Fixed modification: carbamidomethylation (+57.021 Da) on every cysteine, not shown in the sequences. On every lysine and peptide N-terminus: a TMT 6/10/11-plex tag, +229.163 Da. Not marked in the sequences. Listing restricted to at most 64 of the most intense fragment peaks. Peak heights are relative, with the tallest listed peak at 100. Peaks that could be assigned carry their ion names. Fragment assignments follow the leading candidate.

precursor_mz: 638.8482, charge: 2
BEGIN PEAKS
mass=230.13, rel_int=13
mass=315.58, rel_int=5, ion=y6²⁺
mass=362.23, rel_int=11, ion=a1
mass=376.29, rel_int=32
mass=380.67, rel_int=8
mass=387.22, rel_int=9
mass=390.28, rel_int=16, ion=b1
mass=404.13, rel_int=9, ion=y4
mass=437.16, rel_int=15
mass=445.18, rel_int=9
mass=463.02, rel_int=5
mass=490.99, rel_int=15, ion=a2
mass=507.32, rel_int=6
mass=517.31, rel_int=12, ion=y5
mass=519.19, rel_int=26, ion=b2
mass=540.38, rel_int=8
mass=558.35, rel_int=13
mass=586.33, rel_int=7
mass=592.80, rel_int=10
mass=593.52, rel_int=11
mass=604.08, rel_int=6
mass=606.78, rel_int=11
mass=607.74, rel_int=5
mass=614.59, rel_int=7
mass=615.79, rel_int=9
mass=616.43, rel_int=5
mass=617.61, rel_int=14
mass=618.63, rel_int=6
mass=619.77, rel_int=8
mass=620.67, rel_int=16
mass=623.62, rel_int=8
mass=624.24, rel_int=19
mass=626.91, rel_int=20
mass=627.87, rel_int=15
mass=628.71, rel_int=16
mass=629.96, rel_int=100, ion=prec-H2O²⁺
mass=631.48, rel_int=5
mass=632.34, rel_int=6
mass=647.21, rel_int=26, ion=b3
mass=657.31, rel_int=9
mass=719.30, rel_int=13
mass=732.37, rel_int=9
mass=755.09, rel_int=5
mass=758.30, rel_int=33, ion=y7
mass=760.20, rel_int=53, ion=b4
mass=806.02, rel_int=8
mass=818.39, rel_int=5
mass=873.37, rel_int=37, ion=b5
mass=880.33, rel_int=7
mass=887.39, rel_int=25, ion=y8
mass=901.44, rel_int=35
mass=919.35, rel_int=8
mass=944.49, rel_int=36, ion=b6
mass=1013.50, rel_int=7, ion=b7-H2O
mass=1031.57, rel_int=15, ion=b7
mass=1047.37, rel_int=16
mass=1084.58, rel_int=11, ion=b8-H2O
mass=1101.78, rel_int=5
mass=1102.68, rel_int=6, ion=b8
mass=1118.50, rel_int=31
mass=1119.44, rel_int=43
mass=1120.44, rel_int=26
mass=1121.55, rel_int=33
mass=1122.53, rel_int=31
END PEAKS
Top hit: CEQLLASAR
Probability: 99%
Modified residues: only the fixed ones
Elemental formula: C50[13C]4H94N15[15N]O17S
Monoisotopic mass: 1275.6808 Da
Precursor error: +0.8 ppm
Share of listed intensity explained: 42%
Bonds covered: 8 of 8

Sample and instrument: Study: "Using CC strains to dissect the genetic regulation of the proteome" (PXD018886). The analysed material came from Mus musculus. Liver proteomes from male and female mice of 58 Collaborative Cross inbred strains were profiled to study genetic and sex regulation of protein abundance and map protein QTLs. Samples were multiplexed in twelve TMT11plex sets with a pooled reference channel, each fractionated before LC-MS/MS. Sample conditions: material: liver; strain: Collaborative Cross inbred strains (mixed); mixed: 10 Collaborative Cross mice of both sexes plus pooled reference channel. Digestion enzyme: trypsin. Instrument and fragmentation method: Orbitrap Fusion Lumos, CID. Fragments were measured at unit resolution, so match them within 0.5 m/z.